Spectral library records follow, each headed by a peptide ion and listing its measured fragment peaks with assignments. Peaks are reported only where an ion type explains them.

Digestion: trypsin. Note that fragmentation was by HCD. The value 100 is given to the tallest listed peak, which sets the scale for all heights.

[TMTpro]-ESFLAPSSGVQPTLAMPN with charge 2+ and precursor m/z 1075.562
181.10/9.4 internal PT-H2O;
199.11/6.1 internal PT;
213.09/9.5 y2-NH3;
230.11/78.5 y2;
294.18/8.9 internal PTL-H2O;
305.22/9.2 intact tag;
312.19/8.2 internal PTL;
361.15/9.5 y3;
383.23/12.2 internal PTLA;
428.21/6.4 internal PSSGV;
434.26/8.3 b1;
514.27/3.3 internal PTLAM;
521.29/8.1 b2;
556.27/12.2 internal PSSGVQ;
640.36/3.9 a3;
668.36/14.7 b3;
753.45/3.7 a4;
781.44/39.5 b4;
824.48/3.8 a5;
852.48/100.0 b5;
1009.52/3.1 y10-H2O;
1027.53/11.2 y10;
1036.56/4.5 b7;
1180.62/10.4 b9;
1279.69/15.0 b10;
1407.75/19.1 b11
Match probability: 99%

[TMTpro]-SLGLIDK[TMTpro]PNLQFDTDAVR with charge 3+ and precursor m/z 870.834
120.08/26.6 imm. F;
175.12/75.9 y1;
305.21/76.7 intact tag;
345.23/100.0 y3;
392.25/39.5 b1;
505.33/50.6 b2;
561.30/93.2 y5;
562.35/26.8 b3;
668.43/41.8 b7++;
675.44/41.7 b4;
760.53/27.2 a5;
788.52/22.5 b5;
823.39/18.5 y7;
854.47/52.3 y12++;
894.54/17.7 b11++;
903.55/65.4 b6;
951.46/15.1 y8;
1064.54/18.4 y9;
1275.64/90.7 y11
Match probability: 99%

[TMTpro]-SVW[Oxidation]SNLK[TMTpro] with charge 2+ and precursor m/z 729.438
305.21/71.9 intact tag;
364.25/10.3 a1;
392.25/76.8 b1;
451.32/100.0 y1;
463.32/17.8 a2;
491.32/55.6 b2;
564.40/36.9 y2;
665.40/84.2 a3;
675.38/22.4 b3-H2O;
678.45/25.9 y3;
693.39/53.2 b3;
720.43/11.5 parent-H2O++;
765.48/46.5 y4;
780.42/29.5 b4;
866.47/9.6 a5;
876.45/9.3 b5-H2O;
894.46/59.1 b5;
967.55/35.3 y5;
979.56/10.1 a6;
1007.55/41.0 b6;
1066.63/15.3 y6
Match probability: 90%

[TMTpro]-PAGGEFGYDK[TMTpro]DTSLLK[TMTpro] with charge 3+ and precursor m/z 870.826
120.08/11.6 imm. F;
305.21/66.7 intact tag;
445.31/14.5 a2;
451.32/100.0 y1;
473.31/40.1 b2;
530.33/16.1 b3;
548.34/5.7 internal DK[TMTpro];
564.40/48.8 y2;
587.35/12.5 b4;
677.49/22.0 y3;
688.40/9.5 a5;
706.95/34.6 y7++;
716.39/39.6 b5;
764.46/6.3 y8++;
764.52/20.4 y4;
815.94/8.7 b10++;
835.47/6.5 a6;
863.46/21.4 b6;
864.82/9.3 parent-H2O+++;
865.57/47.8 y5;
873.45/36.7 b11++;
874.51/7.7 y10++;
920.48/16.1 b7;
923.98/8.9 b12++;
948.04/11.1 y11++;
958.49/7.6 b13-H2O++;
962.59/6.5 y6-H2O;
967.49/13.9 b13++;
980.60/17.9 y6;
1015.03/10.1 b14-H2O++;
1024.04/18.5 b14++;
1041.08/6.6 y13++;
1055.55/5.6 a8;
1069.59/10.1 y14++;
1080.58/16.1 b15++;
1083.55/10.9 b8;
1198.57/42.8 b9;
1412.90/6.8 y7
Match probability: 99%